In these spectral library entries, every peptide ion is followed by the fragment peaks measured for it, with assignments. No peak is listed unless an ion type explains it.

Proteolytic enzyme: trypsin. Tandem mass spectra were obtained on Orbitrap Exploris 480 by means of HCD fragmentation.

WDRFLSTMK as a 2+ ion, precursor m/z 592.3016
120.081 13 immonium F
129.102 78 y1-H2O
130.086 69 y1-NH3
147.113 100 y1
159.092 22 immonium W
278.153 36 y2
379.200 9 y3
394.198 5 b6-H2O²⁺
441.744 5 y7²⁺
458.215 6 b3
466.233 9 y4
577.291 4 a4
579.319 7 y5
583.293 10 p-H2O²⁺
583.790 11 p-NH3²⁺
605.280 6 b4
690.372 13 a5
701.334 4 b5-NH3
718.362 19 b5
787.389 15 b6-H2O
788.378 5 b6-NH3
805.399 21 b6
878.451 32 a7
888.434 37 b7-H2O
906.446 73 b7
980.494 6 y8-NH3
997.512 4 y8
1009.493 53 a8
1019.481 6 b8-H2O
1037.488 44 b8
Confidence: 99%